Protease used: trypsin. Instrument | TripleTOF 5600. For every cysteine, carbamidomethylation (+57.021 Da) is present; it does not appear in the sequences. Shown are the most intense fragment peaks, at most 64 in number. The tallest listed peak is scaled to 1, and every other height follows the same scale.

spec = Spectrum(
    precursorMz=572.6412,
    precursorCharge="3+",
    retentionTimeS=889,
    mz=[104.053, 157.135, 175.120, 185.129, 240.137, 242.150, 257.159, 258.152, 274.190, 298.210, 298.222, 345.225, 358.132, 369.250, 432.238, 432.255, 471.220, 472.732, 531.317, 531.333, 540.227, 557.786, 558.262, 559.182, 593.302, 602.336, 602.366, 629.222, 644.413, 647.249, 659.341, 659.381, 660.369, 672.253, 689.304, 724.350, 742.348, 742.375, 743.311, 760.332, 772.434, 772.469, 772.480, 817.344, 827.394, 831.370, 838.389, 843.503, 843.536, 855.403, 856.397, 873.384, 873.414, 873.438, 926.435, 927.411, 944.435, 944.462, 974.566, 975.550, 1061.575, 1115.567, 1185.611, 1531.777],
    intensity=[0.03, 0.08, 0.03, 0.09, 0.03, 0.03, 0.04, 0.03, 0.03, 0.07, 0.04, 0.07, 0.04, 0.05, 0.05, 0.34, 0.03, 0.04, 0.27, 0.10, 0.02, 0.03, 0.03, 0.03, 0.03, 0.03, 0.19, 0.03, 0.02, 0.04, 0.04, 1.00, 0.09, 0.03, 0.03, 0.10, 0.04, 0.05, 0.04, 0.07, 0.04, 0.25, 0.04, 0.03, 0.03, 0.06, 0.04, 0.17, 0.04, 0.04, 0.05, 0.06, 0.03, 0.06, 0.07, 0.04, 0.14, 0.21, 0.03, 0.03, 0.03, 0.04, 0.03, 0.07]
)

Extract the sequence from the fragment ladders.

Since the precursor at m/z 572.6412 has charge 3+, its neutral mass is 1714.902 Da.

Starting from water plus a proton (19.018), the y series reads from the C-terminus:
y1 175.120: +156.102 = R
y2 274.190: +99.070 = V
y3 345.225: +71.035 = A
y4 432.255: +87.030 = S
y5 531.333: +99.078 = V
y6 602.366: +71.033 = A
y7 659.381: +57.015 = G
y8 772.469: +113.088 = L/I
y9 843.503: +71.034 = A
y11 1061.575: +218.072 = perhaps A + M(+15.99), or M + S (order unknown)
y? 1531.777: +470.202 = an unassigned stretch
Subtracting the last y ion from MH+: 184.13 = perhaps A + L/I (order unknown)

b series read N-terminus first; origin at a proton (1.007):
b2 185.129: +184.122 = perhaps A + L/I (order unknown)
b3 298.210: +113.081 = L/I
b4 369.250: +71.040 = A
b? 742.375: +373.125 = an unassigned stretch
b? 873.414: +131.039 = M
b? 944.462: +71.048 = A
b? 1185.611: +241.149 = perhaps L/I + Q (order unknown)

From b 369.250, y 1061.575 and the neutral mass: 286.09 = an unassigned stretch
From b 742.375, y 1061.575 and the neutral mass: 87.03 = S

Together the steps give {184.122}LA{286.09}SMALGAVSAVR, with each open stretch written as its mass. Mass does not tell L from I, so L stands for either.

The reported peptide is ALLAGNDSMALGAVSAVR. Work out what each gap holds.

- AL: calculated 184.121, observed 184.122
- GND: calculated 286.091, observed 286.09
The peptide's calculated mass is 1714.904 Da.

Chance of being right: 0.99
Peak identities: [(104.053, "immonium M"), (157.135, "a2"), (175.120, "y1"), (185.129, "b2"), (242.150, "int LAG"), (257.159, "y2-NH3"), (274.190, "y2"), (298.210, "b3"), (345.225, "y3"), (369.250, "b4"), (432.255, "y4"), (531.333, "y5"), (602.366, "y6"), (659.381, "y7"), (724.350, "b8-H2O"), (742.375, "b8"), (772.469, "y8"), (843.503, "y9"), (855.403, "b9-H2O"), (856.397, "b9-NH3"), (873.414, "b9"), (926.435, "b10-H2O"), (927.411, "b10-NH3"), (944.462, "b10"), (1061.575, "y11"), (1185.611, "b13"), (1531.777, "y16")]